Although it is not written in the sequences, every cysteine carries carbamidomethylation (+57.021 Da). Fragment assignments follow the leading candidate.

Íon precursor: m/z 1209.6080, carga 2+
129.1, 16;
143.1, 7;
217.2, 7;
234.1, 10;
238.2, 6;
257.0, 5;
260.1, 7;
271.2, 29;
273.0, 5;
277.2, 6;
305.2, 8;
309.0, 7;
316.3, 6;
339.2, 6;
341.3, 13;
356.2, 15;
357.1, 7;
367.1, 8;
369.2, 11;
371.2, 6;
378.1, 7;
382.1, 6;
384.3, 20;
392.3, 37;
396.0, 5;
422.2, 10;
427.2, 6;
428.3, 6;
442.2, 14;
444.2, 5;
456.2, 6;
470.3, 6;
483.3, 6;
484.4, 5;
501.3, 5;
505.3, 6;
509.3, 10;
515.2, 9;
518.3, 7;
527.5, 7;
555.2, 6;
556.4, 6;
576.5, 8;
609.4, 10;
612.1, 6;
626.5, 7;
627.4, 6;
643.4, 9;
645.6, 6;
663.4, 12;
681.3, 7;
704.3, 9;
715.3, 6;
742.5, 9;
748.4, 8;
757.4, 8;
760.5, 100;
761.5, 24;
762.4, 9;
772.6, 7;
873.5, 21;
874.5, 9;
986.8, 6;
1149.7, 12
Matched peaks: y2 at 234.1, y3 at 305.2, y4 at 392.3, y5 at 505.3, y6 at 576.5, y7 at 663.4, y8 at 760.5, y9 at 873.5, y10 at 986.8, b2 at 143.1, b3 at 271.2, b4 at 384.3, b5 at 515.2, b6 at 643.4, y1-H2O at 129.1, y2-NH3 at 217.2, y8-H2O at 742.5, b4-NH3 at 367.1, a4 at 356.2, y8 isotope at 761.5
Proposed peptide: AAQLMQQMANSNGSILPSALSASK
Conf.: 0.99
Other possibilities: none found
Mods: none
Formula: C100H172N30O35S2
Error: -1.2 ppm
Intensity explained: 53%
Cleavages seen: 14 of 23
Protein's organism: Rattus norvegicus
Measured neutral mass: 2417.201 Da
Order not fixed by the main ion series: Q7-S14, S23-K24

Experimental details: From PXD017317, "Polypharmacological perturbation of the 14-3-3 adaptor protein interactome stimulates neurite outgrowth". Material from Rattus norvegicus was analysed. Experimental condition: material: cortical neuron lysate; time: 7 days in vitro; extract: GST-14-3-3 epsilon pull-down. Proteolytic enzyme: trypsin. The instrument in this experiment was Orbitrap Fusion. Fragment tolerance: 0.5 m/z.